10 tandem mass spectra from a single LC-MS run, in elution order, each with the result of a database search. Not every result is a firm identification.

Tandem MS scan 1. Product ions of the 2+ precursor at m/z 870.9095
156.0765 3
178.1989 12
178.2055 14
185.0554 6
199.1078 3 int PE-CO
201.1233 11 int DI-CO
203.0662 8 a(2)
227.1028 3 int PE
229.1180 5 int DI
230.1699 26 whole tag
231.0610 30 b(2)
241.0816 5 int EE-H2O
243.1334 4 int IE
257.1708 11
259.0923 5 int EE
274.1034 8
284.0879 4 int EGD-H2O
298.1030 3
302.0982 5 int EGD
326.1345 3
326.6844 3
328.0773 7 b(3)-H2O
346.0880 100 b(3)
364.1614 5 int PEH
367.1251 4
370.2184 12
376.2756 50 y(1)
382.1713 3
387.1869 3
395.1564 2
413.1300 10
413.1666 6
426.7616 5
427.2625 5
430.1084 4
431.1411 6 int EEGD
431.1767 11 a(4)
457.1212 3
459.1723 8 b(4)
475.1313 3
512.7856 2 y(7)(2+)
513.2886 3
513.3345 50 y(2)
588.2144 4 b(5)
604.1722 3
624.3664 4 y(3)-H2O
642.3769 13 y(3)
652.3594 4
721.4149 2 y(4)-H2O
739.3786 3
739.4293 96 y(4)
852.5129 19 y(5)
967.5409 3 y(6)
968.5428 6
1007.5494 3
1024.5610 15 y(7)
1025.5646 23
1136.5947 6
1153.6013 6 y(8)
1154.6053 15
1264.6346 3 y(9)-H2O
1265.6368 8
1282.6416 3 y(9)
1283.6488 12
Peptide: DDDIEEGDLPEHK[TMT6plex]
How sure: 99%
PTMs: a TMT 6/10/11-plex tag on K13
From protein: LRP chaperone MESD (Mesd, Q9ERE7)
Location: 64-76
Order not shown by the fragments: none

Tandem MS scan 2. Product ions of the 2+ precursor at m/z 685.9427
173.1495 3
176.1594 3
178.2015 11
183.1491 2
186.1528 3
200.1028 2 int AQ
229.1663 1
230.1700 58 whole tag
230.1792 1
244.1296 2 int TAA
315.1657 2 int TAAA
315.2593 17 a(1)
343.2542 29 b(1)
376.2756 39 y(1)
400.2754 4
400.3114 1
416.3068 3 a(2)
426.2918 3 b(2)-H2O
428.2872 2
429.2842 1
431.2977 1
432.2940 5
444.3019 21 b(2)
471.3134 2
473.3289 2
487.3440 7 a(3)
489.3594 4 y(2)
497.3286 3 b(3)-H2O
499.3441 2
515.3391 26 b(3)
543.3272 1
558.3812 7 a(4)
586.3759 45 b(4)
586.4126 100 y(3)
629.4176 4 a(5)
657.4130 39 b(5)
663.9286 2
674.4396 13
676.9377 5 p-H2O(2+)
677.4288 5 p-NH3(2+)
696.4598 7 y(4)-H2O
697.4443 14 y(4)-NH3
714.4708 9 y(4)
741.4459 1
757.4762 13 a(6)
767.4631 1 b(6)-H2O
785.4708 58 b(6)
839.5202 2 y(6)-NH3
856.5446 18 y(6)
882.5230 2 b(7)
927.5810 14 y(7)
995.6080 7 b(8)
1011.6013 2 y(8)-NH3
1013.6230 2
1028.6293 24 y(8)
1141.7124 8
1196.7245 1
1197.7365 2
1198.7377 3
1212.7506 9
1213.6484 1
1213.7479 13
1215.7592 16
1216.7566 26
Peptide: [TMT6plex]-LTAAAQPLK[TMT6plex]
How sure: 99%
PTMs: a TMT 6/10/11-plex tag on the N-terminus and a TMT 6/10/11-plex tag on K9
From protein: Triokinase/FMN cyclase (Tkfc, Q8VC30)
Location: 455-463
Peptide ends: one end was not made by the enzyme
Order not shown by the fragments: none

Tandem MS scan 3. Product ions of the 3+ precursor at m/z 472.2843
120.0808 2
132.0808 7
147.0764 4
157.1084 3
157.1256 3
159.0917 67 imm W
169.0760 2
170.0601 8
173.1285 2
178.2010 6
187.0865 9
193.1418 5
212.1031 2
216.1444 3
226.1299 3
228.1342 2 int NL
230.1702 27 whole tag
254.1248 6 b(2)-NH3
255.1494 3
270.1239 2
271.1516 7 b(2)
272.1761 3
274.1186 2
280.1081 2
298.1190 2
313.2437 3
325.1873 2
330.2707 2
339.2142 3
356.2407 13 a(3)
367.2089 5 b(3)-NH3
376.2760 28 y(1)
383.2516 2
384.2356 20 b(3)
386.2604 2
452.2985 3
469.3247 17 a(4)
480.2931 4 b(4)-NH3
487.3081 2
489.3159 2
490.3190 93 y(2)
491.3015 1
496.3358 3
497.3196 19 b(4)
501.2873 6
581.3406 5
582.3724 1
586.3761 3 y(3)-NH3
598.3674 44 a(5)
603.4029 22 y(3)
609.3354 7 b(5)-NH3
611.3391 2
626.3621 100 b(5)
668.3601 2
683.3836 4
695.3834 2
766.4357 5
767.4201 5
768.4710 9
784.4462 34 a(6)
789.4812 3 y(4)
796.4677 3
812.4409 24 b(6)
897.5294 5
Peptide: RNLIEWLNK[TMT6plex]
How sure: 99%
PTMs: a TMT 6/10/11-plex tag on K9
From protein: Carboxymethylenebutenolidase homolog (Cmbl, Q8R1G2)
Location: 235-243
Order not shown by the fragments: R1-N2

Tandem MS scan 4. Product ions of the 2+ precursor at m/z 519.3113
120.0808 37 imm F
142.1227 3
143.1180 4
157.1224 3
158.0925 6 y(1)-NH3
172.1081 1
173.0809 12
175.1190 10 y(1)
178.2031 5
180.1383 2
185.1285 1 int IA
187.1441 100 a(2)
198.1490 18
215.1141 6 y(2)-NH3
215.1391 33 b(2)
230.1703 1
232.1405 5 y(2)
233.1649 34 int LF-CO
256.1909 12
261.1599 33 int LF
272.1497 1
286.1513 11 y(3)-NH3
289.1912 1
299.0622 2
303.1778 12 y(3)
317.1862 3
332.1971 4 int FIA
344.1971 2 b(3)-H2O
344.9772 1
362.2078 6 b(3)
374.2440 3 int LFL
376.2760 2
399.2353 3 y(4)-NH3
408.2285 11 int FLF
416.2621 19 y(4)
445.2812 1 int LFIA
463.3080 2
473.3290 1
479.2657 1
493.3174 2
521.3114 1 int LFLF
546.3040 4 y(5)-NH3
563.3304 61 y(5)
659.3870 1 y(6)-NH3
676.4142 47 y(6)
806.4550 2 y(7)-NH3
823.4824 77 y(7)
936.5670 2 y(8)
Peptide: TLFLFIAGR
How sure: 99%
PTMs: none
From protein: Glycogen [starch] synthase, liver (Gys2, Q8VCB3)
Location: 323-331
Order not shown by the fragments: none

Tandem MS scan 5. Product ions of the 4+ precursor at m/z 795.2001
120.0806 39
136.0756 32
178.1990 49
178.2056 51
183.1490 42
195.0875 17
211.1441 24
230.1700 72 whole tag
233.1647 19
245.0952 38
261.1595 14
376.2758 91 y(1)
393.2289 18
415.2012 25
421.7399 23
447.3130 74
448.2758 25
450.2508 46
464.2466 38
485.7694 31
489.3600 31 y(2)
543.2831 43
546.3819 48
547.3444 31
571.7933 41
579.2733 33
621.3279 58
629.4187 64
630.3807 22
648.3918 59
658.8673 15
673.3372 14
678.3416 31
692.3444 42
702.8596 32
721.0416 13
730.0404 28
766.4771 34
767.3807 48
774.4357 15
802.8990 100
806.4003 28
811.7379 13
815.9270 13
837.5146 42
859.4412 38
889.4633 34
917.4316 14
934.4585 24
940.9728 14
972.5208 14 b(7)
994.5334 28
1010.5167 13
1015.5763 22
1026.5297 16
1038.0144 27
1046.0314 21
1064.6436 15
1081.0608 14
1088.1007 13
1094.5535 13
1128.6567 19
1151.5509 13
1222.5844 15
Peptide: [TMT6plex]-LSLNEEGIPHNPM[Oxidation]VNAGAIVVSSLIK[TMT6plex] with an M+1 precursor
How sure: 35%

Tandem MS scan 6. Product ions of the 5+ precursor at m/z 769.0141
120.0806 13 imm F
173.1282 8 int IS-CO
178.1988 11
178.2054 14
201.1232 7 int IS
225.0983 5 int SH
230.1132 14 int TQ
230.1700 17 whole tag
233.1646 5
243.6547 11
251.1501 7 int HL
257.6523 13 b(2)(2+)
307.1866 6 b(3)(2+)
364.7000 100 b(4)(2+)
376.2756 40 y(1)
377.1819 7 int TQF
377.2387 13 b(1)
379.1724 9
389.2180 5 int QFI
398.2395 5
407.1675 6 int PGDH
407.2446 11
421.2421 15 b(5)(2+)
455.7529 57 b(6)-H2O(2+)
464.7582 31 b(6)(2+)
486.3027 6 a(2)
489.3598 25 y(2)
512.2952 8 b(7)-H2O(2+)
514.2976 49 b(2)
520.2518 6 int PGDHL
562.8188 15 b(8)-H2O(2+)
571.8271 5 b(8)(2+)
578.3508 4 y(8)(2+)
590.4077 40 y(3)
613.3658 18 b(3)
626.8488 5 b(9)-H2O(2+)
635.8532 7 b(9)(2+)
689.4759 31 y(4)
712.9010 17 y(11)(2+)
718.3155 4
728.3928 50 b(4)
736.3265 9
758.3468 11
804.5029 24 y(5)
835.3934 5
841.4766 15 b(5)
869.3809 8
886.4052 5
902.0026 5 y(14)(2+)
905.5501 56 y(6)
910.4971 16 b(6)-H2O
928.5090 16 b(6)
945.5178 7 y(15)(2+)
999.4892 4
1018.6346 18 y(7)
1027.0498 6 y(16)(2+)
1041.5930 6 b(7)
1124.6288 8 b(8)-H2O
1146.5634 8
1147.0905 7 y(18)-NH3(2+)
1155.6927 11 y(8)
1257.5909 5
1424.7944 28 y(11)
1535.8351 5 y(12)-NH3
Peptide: [TMT6plex]-FHVDISLTQFIQEYSHLQPGDHLTDVTLK[TMT6plex] with an M+1 precursor
How sure: 99%
PTMs: a TMT 6/10/11-plex tag on the N-terminus and a TMT 6/10/11-plex tag on K29
From protein: Lysine--tRNA ligase (Kars1, Q99MN1)
Location: 97-125
Order not shown by the fragments: F10-E13, H16-Q18, P19-D21

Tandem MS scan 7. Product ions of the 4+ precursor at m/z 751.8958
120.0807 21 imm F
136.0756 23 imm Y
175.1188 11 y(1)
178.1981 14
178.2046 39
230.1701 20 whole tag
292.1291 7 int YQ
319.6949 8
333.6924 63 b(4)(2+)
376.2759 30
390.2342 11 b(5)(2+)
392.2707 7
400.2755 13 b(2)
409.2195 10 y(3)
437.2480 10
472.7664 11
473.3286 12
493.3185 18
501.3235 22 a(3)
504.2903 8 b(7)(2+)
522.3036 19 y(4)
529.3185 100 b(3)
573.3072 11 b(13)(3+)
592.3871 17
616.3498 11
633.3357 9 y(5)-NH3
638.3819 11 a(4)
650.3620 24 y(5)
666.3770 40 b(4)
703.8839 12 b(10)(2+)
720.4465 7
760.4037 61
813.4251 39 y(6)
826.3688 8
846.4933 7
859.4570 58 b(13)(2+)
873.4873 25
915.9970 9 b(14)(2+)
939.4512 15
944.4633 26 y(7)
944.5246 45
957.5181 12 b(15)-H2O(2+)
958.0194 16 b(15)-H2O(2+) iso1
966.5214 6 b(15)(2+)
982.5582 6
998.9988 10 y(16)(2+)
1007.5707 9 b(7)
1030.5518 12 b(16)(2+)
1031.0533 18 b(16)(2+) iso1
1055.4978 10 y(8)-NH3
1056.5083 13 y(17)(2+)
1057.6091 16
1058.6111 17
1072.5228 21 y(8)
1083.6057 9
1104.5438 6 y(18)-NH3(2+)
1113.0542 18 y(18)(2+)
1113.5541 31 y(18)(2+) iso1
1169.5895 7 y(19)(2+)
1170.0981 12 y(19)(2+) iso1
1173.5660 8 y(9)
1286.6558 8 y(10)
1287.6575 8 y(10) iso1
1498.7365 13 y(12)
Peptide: [TMT6plex]-GLEHLLDENRVPDLTQMYQLFSR with an M+1 precursor
How sure: 99%
PTMs: a TMT 6/10/11-plex tag on the N-terminus
From protein: Cullin-4A (Cul4a, Q3TCH7)
Location: 306-328
Order not shown by the fragments: G1-L2, E8-R10, P12-D13, F21-S22

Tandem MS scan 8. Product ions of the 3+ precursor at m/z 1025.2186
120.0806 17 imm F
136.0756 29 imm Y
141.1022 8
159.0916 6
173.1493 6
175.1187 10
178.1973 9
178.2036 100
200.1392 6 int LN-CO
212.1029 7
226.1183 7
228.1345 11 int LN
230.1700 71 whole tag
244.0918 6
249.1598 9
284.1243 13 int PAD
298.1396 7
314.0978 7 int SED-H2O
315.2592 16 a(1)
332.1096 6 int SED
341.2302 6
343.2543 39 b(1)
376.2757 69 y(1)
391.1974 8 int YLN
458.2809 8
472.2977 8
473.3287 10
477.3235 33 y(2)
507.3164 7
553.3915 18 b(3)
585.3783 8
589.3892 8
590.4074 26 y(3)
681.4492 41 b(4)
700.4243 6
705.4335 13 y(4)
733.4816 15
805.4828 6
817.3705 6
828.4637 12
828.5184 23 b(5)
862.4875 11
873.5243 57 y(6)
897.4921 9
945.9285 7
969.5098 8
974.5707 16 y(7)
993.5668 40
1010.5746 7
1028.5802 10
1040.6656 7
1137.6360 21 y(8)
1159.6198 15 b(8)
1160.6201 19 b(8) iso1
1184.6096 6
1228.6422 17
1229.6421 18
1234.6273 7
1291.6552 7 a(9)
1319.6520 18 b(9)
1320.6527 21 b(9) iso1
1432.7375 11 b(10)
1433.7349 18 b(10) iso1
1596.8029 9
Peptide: [TMT6plex]-IPLQFSEDC[Carbamidomethyl]LYLNIYTPADLTK[TMT6plex] with an M+1 precursor
How sure: 99%
PTMs: a TMT 6/10/11-plex tag on the N-terminus, carbamidomethylation on C9 and a TMT 6/10/11-plex tag on K22
Order not shown by the fragments: P2-L3, S6-D8, Y11-I14, P17-A18

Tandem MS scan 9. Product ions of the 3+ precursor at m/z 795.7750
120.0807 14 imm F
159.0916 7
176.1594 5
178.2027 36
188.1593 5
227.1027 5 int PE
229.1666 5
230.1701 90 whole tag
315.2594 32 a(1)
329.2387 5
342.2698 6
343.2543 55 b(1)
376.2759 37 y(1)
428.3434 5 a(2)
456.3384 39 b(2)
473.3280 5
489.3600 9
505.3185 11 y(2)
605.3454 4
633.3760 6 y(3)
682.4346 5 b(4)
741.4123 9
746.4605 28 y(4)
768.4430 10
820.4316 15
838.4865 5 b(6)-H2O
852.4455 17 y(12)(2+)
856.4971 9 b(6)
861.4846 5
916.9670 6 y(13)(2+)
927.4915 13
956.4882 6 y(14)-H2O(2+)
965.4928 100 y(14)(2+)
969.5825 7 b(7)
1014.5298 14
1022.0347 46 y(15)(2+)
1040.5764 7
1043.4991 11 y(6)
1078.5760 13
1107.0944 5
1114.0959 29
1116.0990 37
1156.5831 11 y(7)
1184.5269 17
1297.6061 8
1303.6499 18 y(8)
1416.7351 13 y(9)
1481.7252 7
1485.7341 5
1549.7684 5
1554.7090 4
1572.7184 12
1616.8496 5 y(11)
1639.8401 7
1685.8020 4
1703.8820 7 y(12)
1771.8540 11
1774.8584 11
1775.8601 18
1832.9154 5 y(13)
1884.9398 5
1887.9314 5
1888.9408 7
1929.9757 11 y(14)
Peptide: [TMT6plex]-ILPESSILFLC[Carbamidomethyl]DLQEK[TMT6plex] with a sodium ion in place of a proton (+21.982 Da); the site is not settled
How sure: 90%
From protein: Isochorismatase domain-containing protein 2A (Isoc2a, P85094)
Location: 11-26

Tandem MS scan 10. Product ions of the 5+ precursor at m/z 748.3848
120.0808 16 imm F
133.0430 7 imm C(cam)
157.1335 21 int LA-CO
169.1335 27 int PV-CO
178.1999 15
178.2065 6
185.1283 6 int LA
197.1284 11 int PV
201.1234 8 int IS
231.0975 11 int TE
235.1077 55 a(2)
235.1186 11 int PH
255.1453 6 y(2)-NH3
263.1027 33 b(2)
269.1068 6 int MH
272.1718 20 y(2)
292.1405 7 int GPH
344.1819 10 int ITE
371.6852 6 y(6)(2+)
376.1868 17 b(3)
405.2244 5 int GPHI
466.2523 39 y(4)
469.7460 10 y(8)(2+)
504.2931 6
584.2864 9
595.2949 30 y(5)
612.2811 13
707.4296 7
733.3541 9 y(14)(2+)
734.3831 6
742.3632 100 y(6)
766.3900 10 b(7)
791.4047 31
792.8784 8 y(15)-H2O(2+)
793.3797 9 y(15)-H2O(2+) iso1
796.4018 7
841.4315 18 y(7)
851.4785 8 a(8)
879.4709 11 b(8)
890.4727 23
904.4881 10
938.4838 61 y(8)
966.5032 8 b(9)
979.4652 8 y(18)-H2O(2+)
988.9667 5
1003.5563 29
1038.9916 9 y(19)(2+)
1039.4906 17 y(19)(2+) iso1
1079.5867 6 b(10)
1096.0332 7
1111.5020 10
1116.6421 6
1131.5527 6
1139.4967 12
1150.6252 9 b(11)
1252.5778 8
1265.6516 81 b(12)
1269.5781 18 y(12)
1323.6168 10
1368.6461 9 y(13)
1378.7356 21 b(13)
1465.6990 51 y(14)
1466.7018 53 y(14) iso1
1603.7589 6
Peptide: DFLVGPHISLADLVAITELMHPVGGGC[Carbamidomethyl]PVFEGHPR
How sure: 99%
PTMs: carbamidomethylation on C27
From protein: Glutathione S-transferase theta-1 (Gstt1, Q64471)
Location: 156-190
Order not shown by the fragments: D1-F2, V4-H7, V14-I16, T17-H21, G24-C27, G32-H33, P34-R35

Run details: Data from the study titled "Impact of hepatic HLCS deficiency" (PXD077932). In terms of species, the sample is from Mus musculus. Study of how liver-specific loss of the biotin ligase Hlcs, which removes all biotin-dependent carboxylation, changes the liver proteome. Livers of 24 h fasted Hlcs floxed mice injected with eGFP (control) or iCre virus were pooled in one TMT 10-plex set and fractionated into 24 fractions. Sample details: run type: fraction series; material: liver; genotype: Hlcs floxed; time: 24 h fasted; tmt mix: eGFP-injected control and iCre-injected Hlcs liver knockout; fraction: 11. Proteolysis: trypsin. Instrument = Orbitrap Fusion Lumos; fragmentation = HCD.